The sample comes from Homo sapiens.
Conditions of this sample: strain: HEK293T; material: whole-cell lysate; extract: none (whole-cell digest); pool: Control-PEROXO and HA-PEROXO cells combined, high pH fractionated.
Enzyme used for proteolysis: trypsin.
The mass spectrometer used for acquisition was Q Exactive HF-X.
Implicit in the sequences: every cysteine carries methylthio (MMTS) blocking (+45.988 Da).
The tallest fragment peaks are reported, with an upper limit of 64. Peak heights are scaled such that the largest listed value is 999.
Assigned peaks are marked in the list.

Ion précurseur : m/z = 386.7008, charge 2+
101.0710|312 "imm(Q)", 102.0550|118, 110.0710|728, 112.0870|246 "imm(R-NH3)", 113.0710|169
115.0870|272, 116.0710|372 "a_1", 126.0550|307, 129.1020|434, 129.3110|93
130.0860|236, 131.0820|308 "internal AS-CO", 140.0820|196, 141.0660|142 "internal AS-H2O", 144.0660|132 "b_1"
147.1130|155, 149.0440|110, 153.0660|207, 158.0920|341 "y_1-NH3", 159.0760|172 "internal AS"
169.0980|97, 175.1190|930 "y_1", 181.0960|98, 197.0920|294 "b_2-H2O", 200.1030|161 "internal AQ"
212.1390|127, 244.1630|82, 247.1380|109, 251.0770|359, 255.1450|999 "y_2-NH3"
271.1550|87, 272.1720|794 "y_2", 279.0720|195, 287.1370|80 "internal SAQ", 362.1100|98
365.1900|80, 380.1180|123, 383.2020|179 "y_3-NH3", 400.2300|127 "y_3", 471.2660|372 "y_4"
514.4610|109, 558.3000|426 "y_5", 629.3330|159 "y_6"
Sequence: [+42.0106]-TASAQPR - 99%
Modifications: acetylation on the N-terminus; Monoisotopic mass: 771.3875 Da; Matched intensity: 59%; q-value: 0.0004; Source protein: Nucleotide triphosphate diphosphatase NUDT15 (NUDT15, Q9NV35); Protein positions: 2-8; Order not shown by the fragments: none